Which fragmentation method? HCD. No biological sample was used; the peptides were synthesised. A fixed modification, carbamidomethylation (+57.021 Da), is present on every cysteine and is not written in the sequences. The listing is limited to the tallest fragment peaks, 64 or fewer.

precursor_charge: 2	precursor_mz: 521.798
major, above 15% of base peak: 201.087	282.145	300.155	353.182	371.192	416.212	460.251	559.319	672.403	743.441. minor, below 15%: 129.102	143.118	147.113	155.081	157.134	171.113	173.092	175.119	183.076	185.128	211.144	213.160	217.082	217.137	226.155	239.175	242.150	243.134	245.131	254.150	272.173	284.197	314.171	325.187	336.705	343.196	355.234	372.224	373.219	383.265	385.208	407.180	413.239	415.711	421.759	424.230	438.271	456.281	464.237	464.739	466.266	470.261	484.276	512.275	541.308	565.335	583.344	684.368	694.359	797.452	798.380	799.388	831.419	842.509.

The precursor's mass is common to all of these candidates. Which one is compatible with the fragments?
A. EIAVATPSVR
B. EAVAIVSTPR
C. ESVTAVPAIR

B
Tally of matched b and y ions: 6 for A, 16 for B and 3 for C.

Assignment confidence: firm
Labelled peaks: internal-AV-CO 143.118, internal-AI-CO 157.134, internal-AV 171.113, a2 173.092, y1 175.119, b2-H2O 183.076, internal-AI 185.128, b2 201.087, internal-IV 213.160, internal-AVA 242.150, y2 272.173, b3-H2O 282.145, internal-VAI 284.197, b3 300.155, y6++ 336.705, a4 343.196, b4-H2O 353.182, internal-AVAI 355.234, b4 371.192, y7++ 372.224, y3 373.219, internal-VAIV 383.265, internal-VSTP 385.208, y8++ 421.759, a5 456.281, y4 460.251, b5-H2O 466.266, b5 484.276, y5-H2O 541.308, y5 559.319, b6-H2O 565.335, b6 583.344, y6 672.403, y7 743.441, y8 842.509